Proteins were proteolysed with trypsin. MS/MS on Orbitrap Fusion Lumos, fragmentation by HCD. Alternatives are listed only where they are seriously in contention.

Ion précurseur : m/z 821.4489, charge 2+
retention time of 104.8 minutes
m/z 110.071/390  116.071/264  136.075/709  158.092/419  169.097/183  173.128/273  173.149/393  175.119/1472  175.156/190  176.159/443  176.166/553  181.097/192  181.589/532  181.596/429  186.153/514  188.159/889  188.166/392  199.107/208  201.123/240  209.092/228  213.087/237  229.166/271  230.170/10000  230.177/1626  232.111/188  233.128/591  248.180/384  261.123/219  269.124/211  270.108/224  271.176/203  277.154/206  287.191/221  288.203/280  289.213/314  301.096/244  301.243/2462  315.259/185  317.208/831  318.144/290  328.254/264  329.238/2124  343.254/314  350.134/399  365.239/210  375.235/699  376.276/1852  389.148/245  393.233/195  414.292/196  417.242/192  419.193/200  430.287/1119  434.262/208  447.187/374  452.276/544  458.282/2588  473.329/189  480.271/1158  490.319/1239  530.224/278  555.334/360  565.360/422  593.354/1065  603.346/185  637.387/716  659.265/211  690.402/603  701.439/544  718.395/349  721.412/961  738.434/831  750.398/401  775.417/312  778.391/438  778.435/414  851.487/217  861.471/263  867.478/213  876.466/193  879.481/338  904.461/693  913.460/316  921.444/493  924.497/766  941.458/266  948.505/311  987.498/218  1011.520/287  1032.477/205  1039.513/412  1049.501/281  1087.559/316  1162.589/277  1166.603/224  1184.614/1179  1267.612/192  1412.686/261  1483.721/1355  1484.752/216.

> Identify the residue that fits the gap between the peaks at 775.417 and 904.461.
With a residue mass of 129.043, glutamate (E) matches the gap of 129.044.

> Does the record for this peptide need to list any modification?
Yes. Reportable: a TMT 6/10/11-plex tag on the N-terminus and a TMT 6/10/11-plex tag on K10.

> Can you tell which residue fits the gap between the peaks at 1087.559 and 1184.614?
That is a gap of 97.055, so it matches proline (P) (residue mass 97.053).

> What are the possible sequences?
#1 [TMT6plex]-VEPYGETFNK[TMT6plex] - 99%

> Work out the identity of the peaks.
mz,ion
136.075,Y immonium
230.170,cleaved tag
301.243,a1
318.144,int. PYG
329.238,b1
350.134,int. YGE
376.276,y1
430.287,a2
447.187,int. EPYG
458.282,b2
490.319,y2
555.334,b3
637.387,y3
690.402,a4
718.395,b4
721.412,y4-NH3
738.434,y4
775.417,b5
867.478,y5
876.466,a6
904.461,b6
924.497,y6
987.498,b7-H2O
1087.559,y7
1166.603,y8-H2O
1184.614,y8
Apparently also in the isolation window: [TMT6plex]-SYLQGTC[Carbamidomethyl]VESLR, 2+, precursor 821.43. Ions: y1 175.119, y2 288.203, y3 375.235, y5 603.346, b6 879.481, y8 921.444, b7 1039.513, y9 1049.501, y10 1162.589, b9 1267.612